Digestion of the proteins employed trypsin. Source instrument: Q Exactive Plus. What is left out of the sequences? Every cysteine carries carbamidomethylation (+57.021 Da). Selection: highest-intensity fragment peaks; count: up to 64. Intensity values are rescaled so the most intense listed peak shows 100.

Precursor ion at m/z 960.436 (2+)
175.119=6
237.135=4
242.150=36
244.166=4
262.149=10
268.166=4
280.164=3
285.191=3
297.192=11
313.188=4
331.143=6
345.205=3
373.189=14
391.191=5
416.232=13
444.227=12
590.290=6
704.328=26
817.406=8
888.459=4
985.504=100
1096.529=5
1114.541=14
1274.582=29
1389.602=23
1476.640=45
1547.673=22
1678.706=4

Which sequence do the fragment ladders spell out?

With m/z 960.436 and charge 2+, the precursor has a neutral mass of 1918.857 Da.

From the C-terminus, the y series, with water plus one proton (19.018) as its origin:
y1 175.119: +156.101 = R
y2 262.149: +87.030 = S
y3 391.191: +129.042 = E
y5 590.290: +199.099 = perhaps A + Q (order unknown)
y6 704.328: +114.038 = N
y7 817.406: +113.078 = L/I
y8 888.459: +71.053 = A
y9 985.504: +97.045 = P
y10 1114.541: +129.037 = E
y11 1274.582: +160.041 = C(+57.02)
y12 1389.602: +115.020 = D
y13 1476.640: +87.038 = S
y14 1547.673: +71.033 = A
y15 1678.706: +131.033 = M
From the last y ion up to MH+: 241.16 = perhaps L/I + Q (order unknown)

For the b series, read from the N-terminus and start from a proton (1.007):
b(n) 242.150: +241.143 = perhaps L/I + Q (order unknown)
b(n) 373.189: +131.039 = M
b(n) 444.227: +71.038 = A

Putting the steps together: {241.143}MASDCEPALN{199.099}ESR. This is not a full sequence. Mass does not tell L from I, so L stands for either.

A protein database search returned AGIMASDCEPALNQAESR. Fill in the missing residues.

241.143 Da is AGI, whose residues add up to 241.143.
199.099 Da is QA, whose residues add up to 199.096.
The peptide's calculated mass is 1918.851 Da.

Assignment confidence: 99%
Ion assignments: y1 175.119; b3 242.150; y2 262.149; b4 373.189; y3 391.191; a5 416.232; b5 444.227; y5 590.290; y6 704.328; y7 817.406; y8 888.459; y9 985.504; y10-18 1096.529; y10 1114.541; y11 1274.582; y12 1389.602; y13 1476.640; y14 1547.673; y15 1678.706